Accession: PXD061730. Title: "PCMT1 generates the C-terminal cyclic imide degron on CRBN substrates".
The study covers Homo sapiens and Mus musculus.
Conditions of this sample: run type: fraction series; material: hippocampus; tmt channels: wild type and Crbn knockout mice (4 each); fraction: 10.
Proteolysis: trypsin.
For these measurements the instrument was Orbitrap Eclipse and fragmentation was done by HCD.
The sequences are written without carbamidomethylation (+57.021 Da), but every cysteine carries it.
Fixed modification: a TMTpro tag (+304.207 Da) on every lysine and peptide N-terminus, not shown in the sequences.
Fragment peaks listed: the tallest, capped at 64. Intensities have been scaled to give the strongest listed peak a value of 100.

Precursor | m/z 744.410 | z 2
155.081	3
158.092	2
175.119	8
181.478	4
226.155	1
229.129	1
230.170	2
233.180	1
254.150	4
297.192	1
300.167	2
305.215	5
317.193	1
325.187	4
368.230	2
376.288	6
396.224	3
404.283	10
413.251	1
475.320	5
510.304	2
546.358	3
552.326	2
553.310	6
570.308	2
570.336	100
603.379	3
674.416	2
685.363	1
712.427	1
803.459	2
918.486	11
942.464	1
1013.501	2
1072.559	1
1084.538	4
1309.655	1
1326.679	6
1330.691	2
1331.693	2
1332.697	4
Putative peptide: VAAGAEDPGVAAR, very strong
Modifications: only the fixed ones | Theoretical neutral mass: 1486.8064 Da | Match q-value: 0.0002 | Species: Mus musculus | Neutral mass: 1486.805 Da | Order not fixed by the main ion series: P8-G9
Explained peaks: 570.336 [y6]; 918.486 [b7]; 404.283 [b1]; 175.119 [y1]; 376.288 [a1]; 553.310 [y6-NH3]; 475.320 [b2]; 305.215 [intact tag]; 254.150 [internal-PGV]; 325.187 [internal-PGVA]; 1084.538 [y12]; 546.358 [b3]; 155.081 [internal-PG]; 603.379 [b4]; 396.224 [internal-PGVAA]; 674.416 [b5]; 803.459 [b6]; 1013.501 [y11]; 300.167 [y3-NH3]; 158.092 [y1-NH3]; 685.363 [y7]; 942.464 [y10]; 1072.559 [b9]; 317.193 [y3]; 229.129 [y2-NH3]